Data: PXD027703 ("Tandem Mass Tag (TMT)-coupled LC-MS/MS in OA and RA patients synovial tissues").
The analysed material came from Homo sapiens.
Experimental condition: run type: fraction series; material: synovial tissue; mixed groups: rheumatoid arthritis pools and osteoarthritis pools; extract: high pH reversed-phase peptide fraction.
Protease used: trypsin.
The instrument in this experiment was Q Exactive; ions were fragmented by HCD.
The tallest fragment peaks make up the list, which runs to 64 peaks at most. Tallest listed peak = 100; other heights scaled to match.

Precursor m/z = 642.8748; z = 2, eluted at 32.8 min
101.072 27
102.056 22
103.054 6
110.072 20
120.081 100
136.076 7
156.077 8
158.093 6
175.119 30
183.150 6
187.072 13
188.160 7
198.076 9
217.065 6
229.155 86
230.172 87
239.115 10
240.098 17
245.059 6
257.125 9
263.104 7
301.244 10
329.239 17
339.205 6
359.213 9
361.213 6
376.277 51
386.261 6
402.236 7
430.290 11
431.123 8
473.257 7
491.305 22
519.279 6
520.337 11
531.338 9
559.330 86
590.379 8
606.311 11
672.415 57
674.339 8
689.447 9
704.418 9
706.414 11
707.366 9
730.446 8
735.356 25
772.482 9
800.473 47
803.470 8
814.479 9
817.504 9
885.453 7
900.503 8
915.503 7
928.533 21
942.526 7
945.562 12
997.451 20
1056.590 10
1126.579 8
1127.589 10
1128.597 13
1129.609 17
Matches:
1. [TMT6plex]-VTELQQQPL 99%
Elemental formula: C54[13C]4H98N13[15N]O18; Intensity explained: 45%; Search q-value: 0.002; Protein match: Leucine-rich repeat-containing protein 59 (LRRC59, Q96AG4); Position in protein: 268-276; Taxon: Homo sapiens; Specificity: one end was not made by the enzyme
Ion assignments: 101.072 immonium Q, 102.056 immonium E, 229.155 y2, 230.172 tag ion, 301.244 a1, 329.239 b1, 339.205 y3-H2O, 430.290 b2, 531.338 a3, 559.330 b3, 672.415 b4, 772.482 a5, 800.473 b5, 928.533 b6, 1056.590 b7